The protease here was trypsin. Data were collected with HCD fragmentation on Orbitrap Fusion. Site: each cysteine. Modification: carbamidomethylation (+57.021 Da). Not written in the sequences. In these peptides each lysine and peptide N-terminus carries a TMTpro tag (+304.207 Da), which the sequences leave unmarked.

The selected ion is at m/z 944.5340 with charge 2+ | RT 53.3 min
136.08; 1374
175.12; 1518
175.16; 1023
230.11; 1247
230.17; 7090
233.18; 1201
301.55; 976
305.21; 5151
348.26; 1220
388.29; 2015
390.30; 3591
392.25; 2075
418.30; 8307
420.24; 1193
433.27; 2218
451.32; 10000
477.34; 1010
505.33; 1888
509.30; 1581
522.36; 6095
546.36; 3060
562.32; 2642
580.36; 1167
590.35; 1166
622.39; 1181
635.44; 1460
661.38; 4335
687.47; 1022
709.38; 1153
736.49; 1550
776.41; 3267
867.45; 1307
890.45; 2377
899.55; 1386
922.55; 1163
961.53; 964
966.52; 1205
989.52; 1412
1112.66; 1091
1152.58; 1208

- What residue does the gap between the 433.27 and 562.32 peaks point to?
  Measured gap 129.05 versus residue mass 129.04: a match to glutamate (E).

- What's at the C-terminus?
  K, that is, lysine.

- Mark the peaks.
  451.32 y1 +K, 580.36 y2 +E, 922.55 y6, 590.35 y9 2+ +TGV, 433.27 b1 +Q, 562.32 b2 +E, 709.38 b3 +F, 867.45 b5 +TG, 966.52 b6 +V, 230.11 int GAT, 305.21 cleaved tag

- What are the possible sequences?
    QEFTGVGATLEK (99%)

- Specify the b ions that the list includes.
  b1, b2, b3, b5 and b6.

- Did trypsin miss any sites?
  None.